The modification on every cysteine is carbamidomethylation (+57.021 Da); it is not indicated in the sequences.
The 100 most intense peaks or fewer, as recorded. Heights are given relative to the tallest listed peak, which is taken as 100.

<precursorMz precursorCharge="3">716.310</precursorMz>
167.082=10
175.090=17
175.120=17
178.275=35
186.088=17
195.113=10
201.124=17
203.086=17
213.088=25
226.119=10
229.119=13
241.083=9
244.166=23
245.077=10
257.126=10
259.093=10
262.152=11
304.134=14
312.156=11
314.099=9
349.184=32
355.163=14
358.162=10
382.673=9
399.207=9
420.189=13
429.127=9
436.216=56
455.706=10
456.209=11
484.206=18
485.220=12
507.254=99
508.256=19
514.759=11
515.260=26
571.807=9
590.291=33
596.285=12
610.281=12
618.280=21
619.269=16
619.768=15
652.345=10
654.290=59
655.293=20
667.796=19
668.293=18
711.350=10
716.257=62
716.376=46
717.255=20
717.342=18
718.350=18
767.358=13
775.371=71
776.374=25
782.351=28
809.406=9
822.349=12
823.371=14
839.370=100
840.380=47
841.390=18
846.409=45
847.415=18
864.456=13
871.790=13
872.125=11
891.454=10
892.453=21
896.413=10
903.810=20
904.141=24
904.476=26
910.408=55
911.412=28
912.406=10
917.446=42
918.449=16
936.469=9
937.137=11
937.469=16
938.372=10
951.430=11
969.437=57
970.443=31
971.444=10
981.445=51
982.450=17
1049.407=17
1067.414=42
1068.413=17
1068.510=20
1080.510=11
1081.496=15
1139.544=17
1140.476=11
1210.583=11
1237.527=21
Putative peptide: AMTLS(ph)PQEEVAAGQM(ox)ASSSR (confidence 98%)
Modified residues: phosphorylation on S5 and oxidation on M15; Molecular formula: C82H140N25O36PS2; Calculated monoisotopic mass: 2145.9072 Da; Share of listed intensity explained: 66%; Bonds covered: 14 of 19; Observed mass: 2145.908 Da; Order taken from the database: A1-M2, L4-E8
Fragment assignments:
175.120 → y1
186.088 → internal GQ
201.124 → internal EV-CO
203.086 → b2
226.119 → internal PQ
229.119 → internal EV
241.083 → internal EE-H2O
257.126 → internal AGQ
259.093 → internal EE
262.152 → y2
304.134 → b3
349.184 → y3
355.163 → internal PQE
358.162 → internal EEV
382.673 → y7-H2O^2
399.207 → b4-H2O
420.189 → y8^2
436.216 → y4
455.706 → y9^2
456.209 → y9^2 iso1
484.206 → internal PQEE
507.254 → y5
508.256 → y5 iso1
590.291 → y6-CH4SO
654.290 → y6
655.293 → y6 iso1
711.350 → b7-H3PO4
718.350 → y7-CH4SO
775.371 → y8-CH4SO
776.374 → y8-CH4SO iso1
782.351 → y7
822.349 → y8-NH3
839.370 → y8
840.380 → y8 iso1
841.390 → y8 iso2
846.409 → y9-CH4SO
847.415 → y9-CH4SO iso1
910.408 → y9
911.412 → y9 iso1
912.406 → y9 iso2
917.446 → y10-CH4SO
918.449 → y10-CH4SO iso1
938.372 → b8
969.437 → b9-H3PO4
970.443 → b9-H3PO4 iso1
971.444 → b9-H3PO4 iso2
981.445 → y10
982.450 → y10 iso1
1049.407 → b9-H2O
1067.414 → b9
1068.413 → b9 iso1
1068.510 → b10-H3PO4
1080.510 → y11
1139.544 → b11-H3PO4
1210.583 → b12-H3PO4
1237.527 → b11

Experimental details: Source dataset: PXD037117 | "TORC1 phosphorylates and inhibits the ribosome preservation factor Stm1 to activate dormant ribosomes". The study covers Saccharomyces cerevisiae and Homo sapiens. Sample details: extract: phosphopeptides (Fe(III)-IMAC enrichment). Recorded on Orbitrap Fusion Lumos.